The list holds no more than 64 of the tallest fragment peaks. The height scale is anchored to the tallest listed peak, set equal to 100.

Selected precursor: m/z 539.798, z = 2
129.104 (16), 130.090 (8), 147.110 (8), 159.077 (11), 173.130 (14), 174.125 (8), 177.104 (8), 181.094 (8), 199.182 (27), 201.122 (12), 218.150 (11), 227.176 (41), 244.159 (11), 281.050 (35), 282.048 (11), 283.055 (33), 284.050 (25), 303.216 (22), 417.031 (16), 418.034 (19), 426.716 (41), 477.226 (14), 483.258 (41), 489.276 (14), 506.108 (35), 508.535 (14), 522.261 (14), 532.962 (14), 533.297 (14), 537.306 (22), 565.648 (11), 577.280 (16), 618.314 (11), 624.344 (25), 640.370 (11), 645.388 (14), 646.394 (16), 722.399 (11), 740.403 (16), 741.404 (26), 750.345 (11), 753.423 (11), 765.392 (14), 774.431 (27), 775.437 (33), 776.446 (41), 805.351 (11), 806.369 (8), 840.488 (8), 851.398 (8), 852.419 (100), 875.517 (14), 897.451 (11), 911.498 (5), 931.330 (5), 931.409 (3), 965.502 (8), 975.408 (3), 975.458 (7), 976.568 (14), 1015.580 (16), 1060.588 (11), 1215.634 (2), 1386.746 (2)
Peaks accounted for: 199.182: a(2), 227.176: b(2), 303.216: y(2), 426.716: y(7) 2+, 483.258: y(8) 2+, 489.276: y(4), 618.314: y(5), 765.392: y(6), 852.419: y(7), 965.502: y(8)
Best match: LLSFEADKR, probability 0.99
Modified residues: none | Elemental formula: C48H79N13O15 | Share of listed intensity explained: 29% | Order not shown by the fragments: A6-D7, K8-R9

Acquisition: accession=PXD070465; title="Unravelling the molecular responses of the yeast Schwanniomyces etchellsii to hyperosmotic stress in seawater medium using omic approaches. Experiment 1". Experimental condition: organism: Schwanniomyces etchellsii; strain: CECT 11406; material: yeast cells. enzyme=trypsin. Note that the instrument was TripleTOF 6600+.